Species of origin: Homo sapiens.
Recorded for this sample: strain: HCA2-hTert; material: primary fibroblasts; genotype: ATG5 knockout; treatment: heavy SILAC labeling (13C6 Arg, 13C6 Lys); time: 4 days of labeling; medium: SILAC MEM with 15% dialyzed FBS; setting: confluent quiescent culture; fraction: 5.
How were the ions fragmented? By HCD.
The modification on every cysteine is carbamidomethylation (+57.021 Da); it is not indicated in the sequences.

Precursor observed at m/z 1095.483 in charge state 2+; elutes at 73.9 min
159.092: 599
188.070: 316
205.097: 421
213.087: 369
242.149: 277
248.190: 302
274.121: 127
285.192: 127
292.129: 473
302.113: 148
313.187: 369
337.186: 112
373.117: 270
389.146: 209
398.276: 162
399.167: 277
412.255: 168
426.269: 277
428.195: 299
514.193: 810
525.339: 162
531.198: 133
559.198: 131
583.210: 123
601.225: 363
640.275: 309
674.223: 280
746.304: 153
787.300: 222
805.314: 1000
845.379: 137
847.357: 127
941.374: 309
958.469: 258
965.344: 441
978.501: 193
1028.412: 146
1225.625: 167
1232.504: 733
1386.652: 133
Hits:
- ALGALVDSCAPGLCPDWDSW	very likely
Mods: only the fixed ones
Formula: C96H140N24O31S2
Calculated mass: 2188.9558 Da
Neutral mass: 2188.951 Da
Assignments: 205.097: y(1), 292.129: y(2), 805.314: y(6), 965.344: y(7), 1232.504: y(10), 242.149: b(3), 313.187: b(4), 426.269: b(5), 525.339: b(6), 958.469: b(10), 1225.625: b(13), 274.121: y(2)-H2O, 389.146: y(3)-H2O, 787.300: y(6)-H2O, 285.192: a(4), 398.276: a(5), 213.087: int(PD), 302.113: int(DW), 373.117: int(CPD), 399.167: int(PDW), 428.195: int(PGLC), 514.193: int(PDWD), 559.198: int(CPDW), 601.225: int(PDWDS), 640.275: int(PGLCPD), 159.092: imm(W)